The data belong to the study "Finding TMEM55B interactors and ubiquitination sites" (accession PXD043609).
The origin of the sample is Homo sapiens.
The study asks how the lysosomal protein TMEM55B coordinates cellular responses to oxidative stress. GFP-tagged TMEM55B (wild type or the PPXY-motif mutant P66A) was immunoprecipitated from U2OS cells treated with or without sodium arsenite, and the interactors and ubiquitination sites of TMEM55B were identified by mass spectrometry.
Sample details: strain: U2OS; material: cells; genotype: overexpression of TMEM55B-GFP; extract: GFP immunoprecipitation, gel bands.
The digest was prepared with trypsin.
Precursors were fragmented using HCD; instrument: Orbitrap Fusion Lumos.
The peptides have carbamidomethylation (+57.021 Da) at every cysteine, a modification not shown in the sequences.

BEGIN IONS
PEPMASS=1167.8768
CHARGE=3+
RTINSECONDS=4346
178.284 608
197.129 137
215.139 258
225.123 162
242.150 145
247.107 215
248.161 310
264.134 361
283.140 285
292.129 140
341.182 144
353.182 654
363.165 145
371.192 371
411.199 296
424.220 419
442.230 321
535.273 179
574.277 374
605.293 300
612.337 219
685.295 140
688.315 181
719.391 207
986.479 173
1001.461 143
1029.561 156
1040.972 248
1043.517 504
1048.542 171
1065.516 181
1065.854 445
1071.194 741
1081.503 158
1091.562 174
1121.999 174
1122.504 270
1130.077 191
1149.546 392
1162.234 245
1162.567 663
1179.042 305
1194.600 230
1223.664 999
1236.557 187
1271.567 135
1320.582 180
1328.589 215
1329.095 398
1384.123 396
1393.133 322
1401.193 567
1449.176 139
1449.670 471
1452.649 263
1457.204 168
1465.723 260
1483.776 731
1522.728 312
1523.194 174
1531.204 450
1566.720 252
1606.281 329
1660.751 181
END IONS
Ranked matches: {"EIQAYIQNADLYGQYAHATSDYGLQNPGMNR": "strong"}
Chemical formula: C152H225N43O51S | Theoretical neutral mass: 3500.6055 Da | Precursor error: +0.9 ppm | Intensity explained: 31% | Protein: Prickle-like protein 1 (PRICKLE1, Q96MT3) | Protein's organism: Homo sapiens | Precursor neutral mass: 3500.609 Da | Residues whose order the peaks leave open: E1-Q3, I6-Q7, A9-L11, Y12-A16, H17-A18, T19-D21, G23-Q25, P27-R31
Assignments: 574.277 (y5), 688.315 (y6), 986.479 (y9), 1149.546 (y10), 1452.649 (y13), 1660.751 (y15), 1121.999 (y20++), 1271.567 (y23++), 1328.589 (y24++), 1449.176 (y26++), 371.192 (b3), 442.230 (b4), 605.293 (b5), 1384.123 (y25-NH3++), 225.123 (b2-H2O), 353.182 (b3-H2O), 424.220 (b4-H2O), 215.139 (a2), 363.165 (internal QAY), 1122.504 (y20++ 13C), 1329.095 (y24++ 13C)